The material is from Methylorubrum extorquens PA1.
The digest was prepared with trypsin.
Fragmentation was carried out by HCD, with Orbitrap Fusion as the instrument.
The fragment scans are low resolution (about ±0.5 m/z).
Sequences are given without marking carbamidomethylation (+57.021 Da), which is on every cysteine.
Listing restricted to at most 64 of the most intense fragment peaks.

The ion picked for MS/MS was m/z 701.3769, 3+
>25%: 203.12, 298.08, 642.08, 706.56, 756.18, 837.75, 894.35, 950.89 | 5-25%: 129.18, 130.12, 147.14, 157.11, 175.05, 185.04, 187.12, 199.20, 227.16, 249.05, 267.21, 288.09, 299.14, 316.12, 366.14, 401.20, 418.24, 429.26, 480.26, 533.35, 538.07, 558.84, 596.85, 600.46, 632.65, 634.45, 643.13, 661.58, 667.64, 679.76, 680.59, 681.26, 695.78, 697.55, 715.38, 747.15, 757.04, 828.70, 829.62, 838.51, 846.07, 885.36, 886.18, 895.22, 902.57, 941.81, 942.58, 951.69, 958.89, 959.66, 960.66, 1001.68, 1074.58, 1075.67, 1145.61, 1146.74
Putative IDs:
1. TTLLYVEHAN[Deamidated]GQIKDGTLK, probability 0.98
PTMs: deamidation on N10 | Chemical formula: C93H152N24O31 | Backbone bonds with an ion: 13 of 18 | Precursor neutral mass: 2101.109 Da | Order not fixed by the main ion series: Q12-K14, G16-L18
Peak labels: 837.75 [y15^2] | 950.89 [y17^2] | 894.35 [y16^2] | 298.08 [b3-18] | 756.18 [y14^2] | 642.08 [y12^2] | 203.12 [b2] | 706.56 [y13^2] | 130.12 [y1-17] | 185.04 [b2-18] | 175.05 [a2] | 316.12 [b3] | 959.66 [y9] | 1074.58 [y10] | 558.84 [y15^3] | 418.24 [y4] | 1075.67 [y10 isotope] | 1145.61 [y11] | 480.26 [y9^2] | 960.66 [y9 isotope] | 129.18 [y1-18] | 538.07 [y10^2] | 147.14 [y1] | 429.26 [b4] | 1146.74 [y11 isotope] | 267.21 [y5^2] | 533.35 [y5] | 697.55 [y13-18^2] | 902.57 [y8]